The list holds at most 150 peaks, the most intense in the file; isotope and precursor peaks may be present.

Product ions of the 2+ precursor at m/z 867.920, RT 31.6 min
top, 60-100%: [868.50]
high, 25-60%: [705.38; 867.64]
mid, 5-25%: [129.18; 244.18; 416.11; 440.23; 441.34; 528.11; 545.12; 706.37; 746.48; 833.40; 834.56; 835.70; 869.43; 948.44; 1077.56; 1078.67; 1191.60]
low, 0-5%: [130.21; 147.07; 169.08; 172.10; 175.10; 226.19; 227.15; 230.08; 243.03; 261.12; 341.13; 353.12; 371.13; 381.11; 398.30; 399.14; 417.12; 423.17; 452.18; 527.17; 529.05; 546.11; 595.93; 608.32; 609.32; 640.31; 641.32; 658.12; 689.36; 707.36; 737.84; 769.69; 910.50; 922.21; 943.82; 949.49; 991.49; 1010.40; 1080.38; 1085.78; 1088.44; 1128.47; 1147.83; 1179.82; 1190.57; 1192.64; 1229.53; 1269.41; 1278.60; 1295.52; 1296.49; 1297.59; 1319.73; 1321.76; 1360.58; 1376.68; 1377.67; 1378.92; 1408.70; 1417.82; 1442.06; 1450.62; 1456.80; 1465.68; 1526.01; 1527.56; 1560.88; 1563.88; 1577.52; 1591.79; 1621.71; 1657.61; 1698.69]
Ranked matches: {"[+42.0106]-SDNGELEDKPPAPPAR": 0.95}
Explained intensity: 41%
Bond coverage: 10 of 15
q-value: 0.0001
Annotation: y(7) = 705.38; y(7) 13C = 706.37; y(4) = 440.23; b(4) = 416.11; b(5) = 545.12; y(8) = 833.40; b(5)-NH3 = 528.11; y(10) = 1077.56; y(9) = 948.44; y(4) 13C = 441.34; y(6) = 608.32; b(4)-NH3 = 399.14; b(5) 13C = 546.11; y(9) 13C = 949.49; y(11) = 1190.57; b(6) = 658.12; b(2)-H2O = 227.15; y(1) = 175.10; y(13)++ = 689.36; y(11)++ = 595.93; b(5)-NH3 13C = 529.05; y(4)-NH3 = 423.17; b(5)-H2O = 527.17; b(6)-NH3 = 641.32; b(3)-H2O = 341.13; y(13) = 1376.68; b(12) = 1295.52; b(12) 13C = 1296.49; b(6)-H2O = 640.31; b(12)-NH3 = 1278.60; y(13) 13C = 1377.67; y(12) = 1319.73

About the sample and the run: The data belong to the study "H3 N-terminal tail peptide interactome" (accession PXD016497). Material from Xenopus laevis was analysed. Proteins were cut into peptides with trypsin. Acquisition: HCD on Orbitrap Fusion. The fragment scans are low resolution (about ±0.5 m/z).